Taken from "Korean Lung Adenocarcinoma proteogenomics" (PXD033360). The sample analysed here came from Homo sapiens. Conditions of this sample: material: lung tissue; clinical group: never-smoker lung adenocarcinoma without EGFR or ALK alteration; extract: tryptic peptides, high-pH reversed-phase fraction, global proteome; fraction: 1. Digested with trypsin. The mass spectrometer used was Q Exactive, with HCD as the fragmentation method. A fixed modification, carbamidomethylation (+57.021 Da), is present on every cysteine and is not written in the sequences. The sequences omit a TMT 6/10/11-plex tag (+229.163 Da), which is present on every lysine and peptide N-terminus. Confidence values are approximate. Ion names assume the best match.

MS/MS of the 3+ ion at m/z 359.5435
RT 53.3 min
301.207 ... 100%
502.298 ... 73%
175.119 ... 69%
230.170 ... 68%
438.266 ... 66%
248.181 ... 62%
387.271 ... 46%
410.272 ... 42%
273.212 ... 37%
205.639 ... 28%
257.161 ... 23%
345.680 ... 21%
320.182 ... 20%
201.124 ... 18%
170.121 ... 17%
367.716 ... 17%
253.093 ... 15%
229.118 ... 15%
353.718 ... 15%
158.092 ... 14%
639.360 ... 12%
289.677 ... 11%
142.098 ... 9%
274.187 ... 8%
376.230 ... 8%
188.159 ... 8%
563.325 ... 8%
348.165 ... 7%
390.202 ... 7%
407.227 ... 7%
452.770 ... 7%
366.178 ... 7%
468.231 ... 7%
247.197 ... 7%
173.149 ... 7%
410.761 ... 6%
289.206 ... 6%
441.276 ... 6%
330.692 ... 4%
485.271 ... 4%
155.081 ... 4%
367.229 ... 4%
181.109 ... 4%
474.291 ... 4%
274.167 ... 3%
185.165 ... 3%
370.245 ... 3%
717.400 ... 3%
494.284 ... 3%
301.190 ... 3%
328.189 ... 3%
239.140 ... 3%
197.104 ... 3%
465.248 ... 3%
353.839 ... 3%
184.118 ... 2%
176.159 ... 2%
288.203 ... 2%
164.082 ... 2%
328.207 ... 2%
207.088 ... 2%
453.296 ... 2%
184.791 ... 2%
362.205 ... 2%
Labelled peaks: 175.119 [y1], 274.187 [y2], 387.271 [y3], 502.298 [y4], 639.360 [y5], 320.182 [y5(2+)], 301.207 [b1], 438.266 [b2], 345.680 [b4(2+)], 158.092 [y1-NH3], 257.161 [y2-NH3], 370.245 [y3-NH3], 485.271 [y4-NH3], 273.212 [a1], 410.272 [a2], 201.124 [internal DI-CO], 229.118 [internal DI], 253.093 [internal HD], 328.189 [internal DIV], 366.178 [internal HDI], 465.248 [internal HDIV], 230.170 [intact tag]
Best hit: AHHDIVR
Est. probability: 99%
Other contenders: none found
Modifications: only the fixed ones | Calculated mass: 1075.6090 Da | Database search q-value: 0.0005 | Source protein: WD repeat-containing protein 41 (WDR41, Q9HAD4) | Position in protein: 41-47 | Measured neutral mass: 1075.609 Da